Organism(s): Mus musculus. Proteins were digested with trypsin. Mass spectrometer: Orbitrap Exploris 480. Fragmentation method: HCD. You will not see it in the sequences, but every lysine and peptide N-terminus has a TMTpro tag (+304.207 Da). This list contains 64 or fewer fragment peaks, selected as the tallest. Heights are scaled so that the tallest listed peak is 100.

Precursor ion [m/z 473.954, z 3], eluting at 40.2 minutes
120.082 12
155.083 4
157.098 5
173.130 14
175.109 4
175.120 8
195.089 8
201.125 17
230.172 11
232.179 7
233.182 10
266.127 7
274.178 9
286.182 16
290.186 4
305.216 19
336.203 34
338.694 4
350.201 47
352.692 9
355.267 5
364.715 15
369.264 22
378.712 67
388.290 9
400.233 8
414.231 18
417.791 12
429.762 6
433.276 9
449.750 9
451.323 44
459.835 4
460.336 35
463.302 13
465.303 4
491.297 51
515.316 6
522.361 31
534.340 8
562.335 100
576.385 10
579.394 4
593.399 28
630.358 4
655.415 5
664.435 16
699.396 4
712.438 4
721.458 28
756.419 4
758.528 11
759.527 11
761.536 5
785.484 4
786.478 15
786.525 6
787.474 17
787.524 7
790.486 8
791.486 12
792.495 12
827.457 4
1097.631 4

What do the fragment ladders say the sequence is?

Given a precursor m/z of 473.954 and a charge of 3+, the neutral mass equals 1418.840 Da.

y series, reading in from the C-terminus, initial value water plus a proton (19.018):
y1 451.323: +432.305 = K(+304.21)
y2 522.361: +71.038 = A
y3 593.399: +71.038 = A
y4 664.435: +71.036 = A
y5 721.458: +57.023 = G
Gap between the last y ion and the whole peptide (MH+): 698.39 = an unread stretch

We read the b series from the N-terminus, starting from a proton (1.007):
b1 491.297: +490.290 = W with the terminal +304.21
b2 562.335: +71.038 = A
b3 699.396: +137.061 = H
b4 756.419: +57.023 = G
b5 827.457: +71.038 = A
Mass difference, last b ion to MH+ minus H2O: 574.38 = an unread stretch

The match is the peptide WAHGAAAK. Its calculated mass is 1418.828 Da.

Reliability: 99%
Marked peaks: 451.323 [y1], 522.361 [y2], 593.399 [y3], 664.435 [y4], 721.458 [y5], 429.762 [y6^2], 491.297 [b1], 562.335 [b2], 699.396 [b3], 350.201 [b3^2], 756.419 [b4], 378.712 [b4^2], 827.457 [b5], 414.231 [b5^2], 449.750 [b6^2], 463.302 [a1], 534.340 [a2], 195.089 [int. HG], 266.127 [int. AHG], 305.216 [cleaved tag]